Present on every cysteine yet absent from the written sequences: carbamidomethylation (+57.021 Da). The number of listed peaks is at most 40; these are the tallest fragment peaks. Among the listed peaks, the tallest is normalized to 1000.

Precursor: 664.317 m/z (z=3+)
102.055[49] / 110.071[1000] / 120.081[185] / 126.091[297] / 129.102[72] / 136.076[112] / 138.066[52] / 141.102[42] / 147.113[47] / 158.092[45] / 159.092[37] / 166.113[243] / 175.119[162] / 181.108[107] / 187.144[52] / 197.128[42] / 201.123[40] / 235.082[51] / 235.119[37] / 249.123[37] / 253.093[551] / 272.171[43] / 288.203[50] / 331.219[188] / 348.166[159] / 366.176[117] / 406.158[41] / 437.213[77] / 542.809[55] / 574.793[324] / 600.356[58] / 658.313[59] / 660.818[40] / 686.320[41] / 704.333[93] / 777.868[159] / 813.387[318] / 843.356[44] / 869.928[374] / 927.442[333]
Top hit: HDIAFSGDFK[+42.0106]GAGEADRR (prob. 99%)
Share of listed intensity explained: 84%
Cleavages seen: 9 of 17
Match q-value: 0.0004
Neutral mass: 1989.929 Da
Matched peaks:
102.06	imm E
110.07	imm H
120.08	imm F
126.09	imm K(ac)-17
158.09	y1-17
166.11	y2^2+
175.12	y1
235.08	b2-18
253.09	b2
331.22	y2
348.17	b3-18
366.18	b3
437.21	b4
574.79	y10^2+
658.31	prec-18^3+
660.82	y12^2+
686.32	y6-17
704.33	y13^2+
777.87	y14^2+
813.39	y15^2+
843.36	b8
869.93	y16^2+
927.44	y17^2+

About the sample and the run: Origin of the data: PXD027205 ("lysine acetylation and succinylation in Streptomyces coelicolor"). Taxonomy: Streptomyces coelicolor. The study maps lysine acetylation and succinylation in Streptomyces coelicolor and tests how deleting the sirtuin-type deacylases CobB1 and CobB2 changes them. Wild type was profiled for the acetylome, and wild type, ∆SccobB1 and ∆SccobB2 were quantified in three biological replicates after antibody enrichment of acetylated or succinylated peptides. The sample: strain: M145; material: mycelium cells; medium: TSB with 50 mM glucose; time: log phase, 2 days. Digestion was done with trypsin. The peptide ions were fragmented by HCD; the mass spectrometer was Q Exactive HF-X.